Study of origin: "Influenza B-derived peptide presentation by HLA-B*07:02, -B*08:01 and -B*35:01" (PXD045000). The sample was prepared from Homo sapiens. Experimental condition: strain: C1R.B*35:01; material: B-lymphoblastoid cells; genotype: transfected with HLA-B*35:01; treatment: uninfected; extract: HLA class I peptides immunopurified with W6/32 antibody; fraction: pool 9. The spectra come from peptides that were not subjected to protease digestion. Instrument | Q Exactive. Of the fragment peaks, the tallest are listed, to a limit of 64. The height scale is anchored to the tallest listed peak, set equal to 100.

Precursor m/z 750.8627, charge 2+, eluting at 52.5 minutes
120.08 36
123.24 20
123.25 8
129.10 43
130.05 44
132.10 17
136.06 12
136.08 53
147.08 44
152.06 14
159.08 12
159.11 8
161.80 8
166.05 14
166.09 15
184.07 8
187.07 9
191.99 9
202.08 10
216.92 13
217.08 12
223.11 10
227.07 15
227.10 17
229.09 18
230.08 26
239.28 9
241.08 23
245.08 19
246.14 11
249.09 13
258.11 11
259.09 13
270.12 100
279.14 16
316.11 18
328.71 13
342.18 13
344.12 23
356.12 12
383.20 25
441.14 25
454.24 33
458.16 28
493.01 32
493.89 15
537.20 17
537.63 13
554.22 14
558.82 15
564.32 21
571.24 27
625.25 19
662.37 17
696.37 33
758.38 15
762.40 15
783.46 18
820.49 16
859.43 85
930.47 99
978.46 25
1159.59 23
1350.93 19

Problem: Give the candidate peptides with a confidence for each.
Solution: NDNNLAYLEAIHN (prob. 99%)

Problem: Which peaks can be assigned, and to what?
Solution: 270.12 (y2) | 930.47 (y8) | 859.43 (y7) | 136.08 (imm Y) | 454.24 (y4) | 696.37 (y6) | 458.16 (b4) | 571.24 (b5) | 230.08 (b2) | 441.14 (b4-NH3) | 383.20 (y3) | 344.12 (b3) | 625.25 (b6-NH3) | 229.09 (internal NN) | 554.22 (b5-NH3) | 342.18 (internal NNL) | 202.08 (a2)

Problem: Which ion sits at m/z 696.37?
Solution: m/z 696.37 is identified as y6, representing the last 6 residues (LEAIHN), charge 1+.